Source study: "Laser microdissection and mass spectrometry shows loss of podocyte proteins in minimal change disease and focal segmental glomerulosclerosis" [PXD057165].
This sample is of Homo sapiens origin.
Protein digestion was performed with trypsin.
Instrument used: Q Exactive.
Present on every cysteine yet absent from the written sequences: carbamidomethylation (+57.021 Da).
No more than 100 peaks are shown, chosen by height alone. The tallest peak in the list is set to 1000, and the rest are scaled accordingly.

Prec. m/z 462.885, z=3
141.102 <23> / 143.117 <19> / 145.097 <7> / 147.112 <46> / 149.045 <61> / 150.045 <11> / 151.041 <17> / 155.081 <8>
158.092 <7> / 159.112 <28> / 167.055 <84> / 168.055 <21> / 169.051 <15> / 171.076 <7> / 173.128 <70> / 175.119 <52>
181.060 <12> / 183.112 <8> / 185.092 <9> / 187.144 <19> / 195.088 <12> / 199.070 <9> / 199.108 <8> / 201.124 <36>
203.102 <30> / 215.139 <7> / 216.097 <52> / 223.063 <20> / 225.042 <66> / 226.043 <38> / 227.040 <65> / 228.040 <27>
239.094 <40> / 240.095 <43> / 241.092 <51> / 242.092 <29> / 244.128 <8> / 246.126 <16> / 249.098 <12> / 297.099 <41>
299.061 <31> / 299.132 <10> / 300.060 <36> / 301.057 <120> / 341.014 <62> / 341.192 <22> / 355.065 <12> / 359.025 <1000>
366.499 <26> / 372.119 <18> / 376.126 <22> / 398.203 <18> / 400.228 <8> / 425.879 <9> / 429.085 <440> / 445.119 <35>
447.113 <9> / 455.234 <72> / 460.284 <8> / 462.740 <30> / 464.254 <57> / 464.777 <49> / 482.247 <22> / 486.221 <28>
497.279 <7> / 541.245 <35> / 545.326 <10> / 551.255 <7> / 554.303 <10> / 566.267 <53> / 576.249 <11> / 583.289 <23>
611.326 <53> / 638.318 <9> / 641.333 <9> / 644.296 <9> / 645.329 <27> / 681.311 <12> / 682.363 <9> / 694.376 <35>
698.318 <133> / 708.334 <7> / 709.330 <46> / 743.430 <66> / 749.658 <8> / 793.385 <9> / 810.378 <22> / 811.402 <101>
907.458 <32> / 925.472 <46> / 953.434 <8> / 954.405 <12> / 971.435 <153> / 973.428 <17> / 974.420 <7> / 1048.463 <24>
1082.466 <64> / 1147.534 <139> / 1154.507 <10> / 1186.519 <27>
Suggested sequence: VTSQCLDQNGHK
Estimated probability: 99%
Alternative assignments: none in contention
Mods: only the fixed ones
Molecular formula: C55H91N19O21S
Matched intensity: 21%
Cleavages seen: 9 of 11
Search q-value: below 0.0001
Protein match: Protein kinase C-binding protein NELL1 (NELL1, Q92832)
Taxon: Homo sapiens
Annotation:
147.112  y1
173.128  a2
183.112  b2-H2O
201.124  b2
341.192  y3
376.126  int SQC
398.203  b4-H2O
455.234  y4
486.221  y8²⁺
541.245  y9-H2O²⁺
566.267  y5-NH3
576.249  b5
583.289  y5
644.296  y11²⁺
698.318  y6
793.385  y7-H2O
811.402  y7
953.434  y8-H2O
954.405  y8-NH3
971.435  y8
1082.466  y9-NH3
1186.519  y10